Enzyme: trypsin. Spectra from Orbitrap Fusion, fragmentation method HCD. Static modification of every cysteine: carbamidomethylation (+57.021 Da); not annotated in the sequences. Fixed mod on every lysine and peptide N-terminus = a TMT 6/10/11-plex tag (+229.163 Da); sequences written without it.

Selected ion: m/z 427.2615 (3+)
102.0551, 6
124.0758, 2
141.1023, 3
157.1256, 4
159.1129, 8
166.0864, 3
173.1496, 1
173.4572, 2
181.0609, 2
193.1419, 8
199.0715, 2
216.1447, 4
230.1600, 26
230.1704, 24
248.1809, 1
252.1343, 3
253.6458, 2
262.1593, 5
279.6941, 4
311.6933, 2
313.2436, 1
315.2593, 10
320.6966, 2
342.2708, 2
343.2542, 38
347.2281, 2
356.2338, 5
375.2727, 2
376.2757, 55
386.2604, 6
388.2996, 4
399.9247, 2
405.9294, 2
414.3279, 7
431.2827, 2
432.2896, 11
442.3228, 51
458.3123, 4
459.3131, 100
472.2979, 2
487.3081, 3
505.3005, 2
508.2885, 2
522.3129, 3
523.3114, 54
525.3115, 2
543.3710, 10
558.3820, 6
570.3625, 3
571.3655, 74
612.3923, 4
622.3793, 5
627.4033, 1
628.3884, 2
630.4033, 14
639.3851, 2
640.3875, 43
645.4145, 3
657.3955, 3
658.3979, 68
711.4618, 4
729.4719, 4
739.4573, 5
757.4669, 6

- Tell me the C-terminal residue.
  Lysine, written K.

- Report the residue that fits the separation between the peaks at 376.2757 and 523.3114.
  The interval measures 147.0357 and matches methionine (M) with oxidation, residue mass 147.0354.

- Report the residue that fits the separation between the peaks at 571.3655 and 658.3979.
  The step is 87.0324; serine (S) has residue mass 87.0320 and matches it.

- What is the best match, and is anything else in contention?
  LVESVM(ox)K
Posterior probability: 99%
Other candidates: none

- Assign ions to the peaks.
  {"imm(E)": 102.0551, "y2-CH4SO^2": 230.1600, "tag ion": 230.1704, "y2-NH3^2": 253.6458, "y2^2": 262.1593, "y3-CH4SO^2": 279.6941, "y3^2": 311.6933, "a1": 315.2593, "b1": 343.2542, "y1": 376.2757, "p-CH4SO^3": 405.9294, "a2": 414.3279, "b2": 442.3228, "y2-CH4SO": 459.3131, "y2-H2O": 505.3005, "y2": 523.3114, "a3": 543.3710, "y3-CH4SO": 558.3820, "b3": 571.3655, "y3": 622.3793, "a4": 630.4033, "b4-H2O": 640.3875, "y4-CH4SO": 645.4145, "b4": 658.3979, "a5": 729.4719, "b5-H2O": 739.4573, "b5": 757.4669}

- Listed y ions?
  y1, y2 and y3.

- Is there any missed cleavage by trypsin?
  No, none.

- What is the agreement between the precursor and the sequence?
  Theoretical m/z 427.2614; mass error +0.3 ppm.